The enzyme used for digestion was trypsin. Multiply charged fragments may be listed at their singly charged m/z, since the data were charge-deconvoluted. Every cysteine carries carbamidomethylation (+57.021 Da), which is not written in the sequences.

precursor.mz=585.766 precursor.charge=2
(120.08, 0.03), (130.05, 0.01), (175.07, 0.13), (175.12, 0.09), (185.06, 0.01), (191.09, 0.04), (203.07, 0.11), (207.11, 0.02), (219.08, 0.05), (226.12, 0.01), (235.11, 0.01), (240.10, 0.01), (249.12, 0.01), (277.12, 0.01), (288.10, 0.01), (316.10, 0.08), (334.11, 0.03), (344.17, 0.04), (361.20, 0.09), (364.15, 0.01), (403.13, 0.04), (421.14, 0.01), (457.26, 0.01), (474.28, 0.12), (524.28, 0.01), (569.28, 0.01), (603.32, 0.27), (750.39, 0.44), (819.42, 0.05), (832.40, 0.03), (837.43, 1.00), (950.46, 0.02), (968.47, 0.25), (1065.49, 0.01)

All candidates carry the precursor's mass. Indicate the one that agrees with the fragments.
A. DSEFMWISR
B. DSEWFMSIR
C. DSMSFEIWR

Candidate C.

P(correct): 99%
What each peak is: immonium F = 120.08; a2 = 175.07; y1 = 175.12; b2-H2O = 185.06; internal SM-CO = 191.09; b2 = 203.07; internal SF-CO = 207.11; internal SM = 219.08; internal SF = 235.11; internal FE-CO = 249.12; internal FE = 277.12; b3-H2O = 316.10; b3 = 334.11; y2-NH3 = 344.17; y2 = 361.20; internal SFE = 364.15; b4-H2O = 403.13; b4 = 421.14; y3 = 474.28; y4 = 603.32; y5 = 750.39; y6-H2O = 819.42; y6 = 837.43; y7-H2O = 950.46; y7 = 968.47